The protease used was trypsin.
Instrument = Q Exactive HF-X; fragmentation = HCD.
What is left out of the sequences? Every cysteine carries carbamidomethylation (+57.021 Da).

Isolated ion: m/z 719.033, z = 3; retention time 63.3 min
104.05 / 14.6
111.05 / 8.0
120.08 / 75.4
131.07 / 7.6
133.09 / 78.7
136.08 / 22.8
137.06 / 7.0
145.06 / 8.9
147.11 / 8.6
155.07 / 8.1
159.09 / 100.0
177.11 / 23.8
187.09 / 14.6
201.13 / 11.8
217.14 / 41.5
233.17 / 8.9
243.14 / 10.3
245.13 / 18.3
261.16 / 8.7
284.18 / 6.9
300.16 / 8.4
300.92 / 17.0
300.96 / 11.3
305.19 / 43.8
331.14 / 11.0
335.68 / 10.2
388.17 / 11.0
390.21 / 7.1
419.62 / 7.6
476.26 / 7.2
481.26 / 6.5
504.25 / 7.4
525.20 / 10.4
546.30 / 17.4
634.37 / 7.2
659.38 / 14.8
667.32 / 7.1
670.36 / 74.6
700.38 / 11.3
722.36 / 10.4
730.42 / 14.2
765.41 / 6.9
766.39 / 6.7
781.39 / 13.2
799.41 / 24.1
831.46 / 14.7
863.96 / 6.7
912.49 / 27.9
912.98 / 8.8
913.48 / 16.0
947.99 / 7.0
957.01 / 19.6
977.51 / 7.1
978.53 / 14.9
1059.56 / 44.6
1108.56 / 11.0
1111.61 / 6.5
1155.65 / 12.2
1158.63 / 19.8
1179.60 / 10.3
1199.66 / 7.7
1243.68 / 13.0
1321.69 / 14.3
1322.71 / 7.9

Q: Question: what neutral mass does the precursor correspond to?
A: 2154.077 Da, obtained as 3 × (m/z − 1.00728).

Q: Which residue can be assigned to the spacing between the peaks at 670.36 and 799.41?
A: Peak-to-peak difference 129.05; matches glutamate (E), residue mass 129.04.

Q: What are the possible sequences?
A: SGWGGFELYVFLEPTSTHK
Reliability: 0.99

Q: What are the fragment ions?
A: y1 147.11 | y2 284.18 | y6 670.36 | y6 2+ 335.68 | y7 799.41 | y8 912.49 | y9 1059.56 | y10 1158.63 | y11 1321.69 | y16 2+ 912.98 | b2 145.06 | b3 331.14 | b4 388.17 | y7-H2O 781.39 | FL-CO internal 233.17 | EL internal 243.14 | FL internal 261.16 | FEL internal 390.21 | imm(F) 120.08 | imm(Y) 136.08 | imm(W) 159.09 | y16 2+ M+1 913.48
Looks chimeric with: MLADIAVHDAAAFTALAEQAK [z=3] - b2 245.13 | y5 546.30 | y6 659.38 | y7 730.42 | b11 1108.56 | b12 1179.60